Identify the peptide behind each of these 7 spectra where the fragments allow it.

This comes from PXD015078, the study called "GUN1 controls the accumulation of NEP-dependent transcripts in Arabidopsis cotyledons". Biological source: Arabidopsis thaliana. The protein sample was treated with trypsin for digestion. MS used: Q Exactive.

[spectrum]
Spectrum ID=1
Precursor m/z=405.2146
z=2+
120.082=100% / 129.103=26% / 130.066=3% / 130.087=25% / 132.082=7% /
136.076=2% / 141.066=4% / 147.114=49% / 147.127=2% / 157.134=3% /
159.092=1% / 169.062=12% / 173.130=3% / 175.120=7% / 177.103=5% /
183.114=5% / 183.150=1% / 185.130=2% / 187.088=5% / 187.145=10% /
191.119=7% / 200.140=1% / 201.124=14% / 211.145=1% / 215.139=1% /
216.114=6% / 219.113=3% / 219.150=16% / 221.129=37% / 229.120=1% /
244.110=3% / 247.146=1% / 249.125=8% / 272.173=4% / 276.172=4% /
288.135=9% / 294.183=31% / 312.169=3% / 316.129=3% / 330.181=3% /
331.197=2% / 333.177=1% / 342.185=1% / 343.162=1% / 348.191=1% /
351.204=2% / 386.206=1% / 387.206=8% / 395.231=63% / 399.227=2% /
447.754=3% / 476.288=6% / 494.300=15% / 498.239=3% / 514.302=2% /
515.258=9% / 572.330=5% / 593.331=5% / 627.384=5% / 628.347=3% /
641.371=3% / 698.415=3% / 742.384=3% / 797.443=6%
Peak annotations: 147.11: y1, 294.18: y2, 395.23: y3, 494.30: y4, 641.37: y5, 169.06: b2, 316.13: b3, 129.10: y1-H2O, 130.09: y1-NH3, 276.17: y2-H2O, 476.29: y4-H2O, 498.24: b5-H2O, 141.07: a2, 288.14: a3, 173.13: internal-VT-CO, 183.11: internal-VT-H2O, 201.12: internal-VT, 219.15: internal-FV-CO, 221.13: internal-TF-CO, 247.15: internal-FV, 249.13: internal-TF, 330.18: internal-FVT-H2O, 348.19: internal-FVT, 120.08: Imm-F
First choice: (-18.01)-EGFVTFK, 75%

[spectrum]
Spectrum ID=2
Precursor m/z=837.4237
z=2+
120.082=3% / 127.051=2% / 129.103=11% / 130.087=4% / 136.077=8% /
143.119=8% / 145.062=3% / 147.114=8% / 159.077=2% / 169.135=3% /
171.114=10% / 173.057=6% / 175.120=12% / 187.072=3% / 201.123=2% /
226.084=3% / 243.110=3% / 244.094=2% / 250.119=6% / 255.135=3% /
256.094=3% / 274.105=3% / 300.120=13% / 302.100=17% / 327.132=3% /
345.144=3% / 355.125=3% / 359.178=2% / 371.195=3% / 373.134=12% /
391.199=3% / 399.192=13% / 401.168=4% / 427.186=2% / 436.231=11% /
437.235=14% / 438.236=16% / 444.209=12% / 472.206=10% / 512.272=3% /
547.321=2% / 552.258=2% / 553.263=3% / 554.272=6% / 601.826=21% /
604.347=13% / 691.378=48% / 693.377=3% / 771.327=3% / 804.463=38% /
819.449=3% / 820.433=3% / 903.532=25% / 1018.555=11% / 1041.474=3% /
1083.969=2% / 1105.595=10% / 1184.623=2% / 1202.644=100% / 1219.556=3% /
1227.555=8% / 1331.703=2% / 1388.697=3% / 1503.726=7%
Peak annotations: 175.12: y1, 547.32: y5, 604.35: y6, 691.38: y7, 804.46: y8, 903.53: y9, 1018.56: y10, 1105.60: y11, 1202.64: y12, 601.83: y12++, 1331.70: y13, 1388.70: y14, 1503.73: y15, 171.11: b2, 472.21: b5, 771.33: b8, 1184.62: y12-H2O, 143.12: a2, 444.21: a5, 127.05: internal-SG-H2O, 145.06: internal-SG, 159.08: internal-GT, 173.06: internal-N(+0.98)G, 187.07: internal-AN(+0.98), 201.12: internal-IS, 244.09: internal-AN(+0.98)G, 300.12: internal-PSD, 302.10: internal-N(+0.98)GE, 399.19: internal-PSDV, 512.27: internal-PSDVI
First choice: VAN(+0.98)GEPSDVISGGTITR, 99%

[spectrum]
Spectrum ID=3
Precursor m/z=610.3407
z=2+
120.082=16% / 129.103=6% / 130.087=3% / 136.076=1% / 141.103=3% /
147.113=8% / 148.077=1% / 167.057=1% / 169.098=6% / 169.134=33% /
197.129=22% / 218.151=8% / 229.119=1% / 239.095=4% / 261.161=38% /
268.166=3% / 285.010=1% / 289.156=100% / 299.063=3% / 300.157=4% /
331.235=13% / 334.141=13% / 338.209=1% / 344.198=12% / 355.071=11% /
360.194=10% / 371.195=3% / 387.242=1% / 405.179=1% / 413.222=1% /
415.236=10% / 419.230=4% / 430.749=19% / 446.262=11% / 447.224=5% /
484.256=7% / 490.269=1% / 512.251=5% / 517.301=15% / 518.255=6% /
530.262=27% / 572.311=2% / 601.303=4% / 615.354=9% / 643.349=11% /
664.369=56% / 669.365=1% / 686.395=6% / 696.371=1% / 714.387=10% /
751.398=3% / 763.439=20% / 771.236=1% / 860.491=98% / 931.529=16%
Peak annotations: 147.11: y1, 218.15: y2, 331.24: y3, 446.26: y4, 517.30: y5, 664.37: y6, 763.44: y7, 860.49: y8, 430.75: y8++, 931.53: y9, 289.16: b2, 360.19: b3, 129.10: y1-H2O, 130.09: y1-NH3, 148.08: a1, 261.16: a2, 141.10: internal-AP-CO, 169.10: internal-AP, 169.13: internal-PV-CO, 197.13: internal-PV, 229.12: internal-DL, 268.17: internal-APV, 300.16: internal-ADL, 334.14: internal-FAD, 344.20: internal-PVF, 371.20: internal-ADLA, 415.24: internal-APVF, 447.22: internal-FADL, 530.26: internal-PVFAD, 643.35: internal-PVFADL, 120.08: Imm-F
First choice: (+27.99)-FIAPVFADLAK, 80%

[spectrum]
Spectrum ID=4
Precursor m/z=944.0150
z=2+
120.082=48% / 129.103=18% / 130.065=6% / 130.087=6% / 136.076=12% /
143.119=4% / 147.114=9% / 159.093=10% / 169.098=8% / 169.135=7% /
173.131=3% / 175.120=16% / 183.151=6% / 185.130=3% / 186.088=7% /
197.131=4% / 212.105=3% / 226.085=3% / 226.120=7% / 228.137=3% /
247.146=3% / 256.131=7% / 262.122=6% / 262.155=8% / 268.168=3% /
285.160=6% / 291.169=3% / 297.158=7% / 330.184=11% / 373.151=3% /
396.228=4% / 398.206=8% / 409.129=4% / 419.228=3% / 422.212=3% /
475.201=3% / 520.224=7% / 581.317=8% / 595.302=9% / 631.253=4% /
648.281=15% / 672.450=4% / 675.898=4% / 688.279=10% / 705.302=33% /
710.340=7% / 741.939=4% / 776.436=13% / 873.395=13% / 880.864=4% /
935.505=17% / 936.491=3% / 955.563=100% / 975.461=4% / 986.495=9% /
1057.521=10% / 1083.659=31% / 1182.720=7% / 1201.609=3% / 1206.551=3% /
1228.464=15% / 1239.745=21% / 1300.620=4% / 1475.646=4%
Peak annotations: 175.12: y1, 262.16: y2, 672.45: y6, 955.56: y9, 1083.66: y10, 1182.72: y11, 1239.75: y12, 520.22: b4, 648.28: b5, 705.30: b6, 675.90: y13-NH3++, 631.25: b5-NH3, 688.28: b6-NH3, 935.51: precursor-NH3++, 185.13: internal-LA, 186.09: internal-QG, 262.12: internal-FN, 285.16: internal-QGV, 120.08: Imm-F
First choice: (-18.01)-EFFNQGVKPGELAIISR, 75%

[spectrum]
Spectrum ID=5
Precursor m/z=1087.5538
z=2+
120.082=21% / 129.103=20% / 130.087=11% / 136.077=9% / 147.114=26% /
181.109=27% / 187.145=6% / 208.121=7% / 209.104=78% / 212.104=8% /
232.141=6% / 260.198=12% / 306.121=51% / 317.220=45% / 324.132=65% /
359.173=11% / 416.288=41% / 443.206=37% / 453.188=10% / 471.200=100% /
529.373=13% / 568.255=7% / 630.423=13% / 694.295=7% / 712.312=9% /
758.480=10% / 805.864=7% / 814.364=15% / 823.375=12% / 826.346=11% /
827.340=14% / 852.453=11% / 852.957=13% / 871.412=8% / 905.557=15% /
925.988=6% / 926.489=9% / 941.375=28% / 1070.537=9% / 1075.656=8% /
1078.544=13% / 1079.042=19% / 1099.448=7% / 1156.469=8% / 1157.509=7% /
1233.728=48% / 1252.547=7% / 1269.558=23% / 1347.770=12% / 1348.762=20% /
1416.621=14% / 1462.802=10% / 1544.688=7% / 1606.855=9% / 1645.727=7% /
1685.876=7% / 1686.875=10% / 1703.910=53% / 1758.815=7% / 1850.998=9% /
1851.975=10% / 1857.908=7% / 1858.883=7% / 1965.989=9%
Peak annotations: 147.11: y1, 260.20: y2, 317.22: y3, 416.29: y4, 529.37: y5, 630.42: y6, 758.48: y7, 905.56: y8, 1075.66: y10, 1233.73: y12, 1348.76: y13, 1462.80: y14, 1606.86: y16, 1703.91: y17, 852.45: y17++, 1851.00: y18, 925.99: y18++, 1965.99: y19, 209.10: b2, 324.13: b3, 471.20: b4, 568.26: b5, 712.31: b7, 826.35: b8, 941.38: b9, 1099.45: b11, 1156.47: b12, 1269.56: b13, 1416.62: b14, 1544.69: b15, 1645.73: b16, 823.38: b16++, 1758.82: b17, 1857.91: b18, 129.10: y1-H2O, 130.09: y1-NH3, 1685.88: y17-H2O, 1686.88: y17-NH3, 306.12: b3-H2O, 453.19: b4-H2O, 694.30: b7-H2O, 1252.55: b13-NH3, 814.36: b16-H2O++, 181.11: a2, 443.21: a4, 1078.54: precursor-H2O++, 1079.04: precursor-NH3++, 120.08: Imm-F, 852.96: y17++ 13C, 926.49: y18++ 13C
First choice: HADFPGSNN(+0.98)GTGLFQTIVGLK, 90%; HADFPGSN(+0.98)NGTGLFQTIVGLK, 10%
Too few site-determining ions to place the modification firmly.

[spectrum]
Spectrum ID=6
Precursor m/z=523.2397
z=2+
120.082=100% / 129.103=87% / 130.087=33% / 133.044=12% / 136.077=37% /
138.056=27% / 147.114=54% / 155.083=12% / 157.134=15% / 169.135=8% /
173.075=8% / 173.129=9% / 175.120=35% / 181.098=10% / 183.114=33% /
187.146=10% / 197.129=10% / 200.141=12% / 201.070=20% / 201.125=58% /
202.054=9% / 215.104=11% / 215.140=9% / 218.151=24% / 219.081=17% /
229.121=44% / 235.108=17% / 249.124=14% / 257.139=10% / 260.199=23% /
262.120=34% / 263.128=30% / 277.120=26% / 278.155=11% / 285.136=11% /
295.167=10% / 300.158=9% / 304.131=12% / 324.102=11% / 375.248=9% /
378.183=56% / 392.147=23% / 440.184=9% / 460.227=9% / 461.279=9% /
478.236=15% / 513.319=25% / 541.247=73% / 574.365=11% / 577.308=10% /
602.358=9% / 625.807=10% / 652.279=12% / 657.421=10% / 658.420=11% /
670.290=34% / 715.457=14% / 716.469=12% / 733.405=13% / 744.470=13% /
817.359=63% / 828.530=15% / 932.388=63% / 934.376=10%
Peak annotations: 147.11: y1, 218.15: y2, 378.18: y3, 541.25: y4, 670.29: y5, 817.36: y6, 932.39: y7, 229.12: b2, 129.10: y1-H2O, 130.09: y1-NH3, 200.14: y2-H2O, 652.28: y5-H2O, 201.13: a2, 249.12: internal-FE-CO, 277.12: internal-FE, 324.10: internal-YC(+57.02), 392.15: internal-DFE, 440.18: internal-FEY, 120.08: Imm-F, 133.04: Imm-C(cam), 136.08: Imm-Y
First choice: IDFEYC(+57.02)AK, 99%

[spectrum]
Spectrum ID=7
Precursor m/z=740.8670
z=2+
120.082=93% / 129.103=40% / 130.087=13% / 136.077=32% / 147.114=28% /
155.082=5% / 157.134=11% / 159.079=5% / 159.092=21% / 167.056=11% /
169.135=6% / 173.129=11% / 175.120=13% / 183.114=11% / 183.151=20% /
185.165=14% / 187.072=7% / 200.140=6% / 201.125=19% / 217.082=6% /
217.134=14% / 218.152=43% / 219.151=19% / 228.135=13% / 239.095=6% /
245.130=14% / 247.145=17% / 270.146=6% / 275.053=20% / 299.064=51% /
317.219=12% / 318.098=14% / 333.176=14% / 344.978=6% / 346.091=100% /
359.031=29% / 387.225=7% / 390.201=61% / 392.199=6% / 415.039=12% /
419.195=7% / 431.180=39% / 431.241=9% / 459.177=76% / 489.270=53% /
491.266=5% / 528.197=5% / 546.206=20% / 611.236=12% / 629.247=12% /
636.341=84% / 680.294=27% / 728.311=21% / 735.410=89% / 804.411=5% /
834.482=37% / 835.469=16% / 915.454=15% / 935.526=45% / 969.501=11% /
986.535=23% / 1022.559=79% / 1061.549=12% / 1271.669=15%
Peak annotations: 147.11: y1, 218.15: y2, 333.18: y3, 390.20: y4, 489.27: y5, 636.34: y6, 735.41: y7, 834.48: y8, 935.53: y9, 1022.56: y10, 275.05: b2, 346.09: b3, 459.18: b4, 546.21: b5, 129.10: y1-H2O, 130.09: y1-NH3, 200.14: y2-H2O, 201.13: y2-NH3, 528.20: b5-H2O, 629.25: b6-H2O, 728.31: b7-H2O, 318.10: a3, 431.18: a4, 159.08: internal-DA-CO, 187.07: internal-DA, 219.15: internal-VF-CO, 247.15: internal-VF, 387.23: internal-STVV, 419.20: internal-FVGD, 120.08: Imm-F
First choice: C(+39.99)MALSTVVFVGDAK, 75%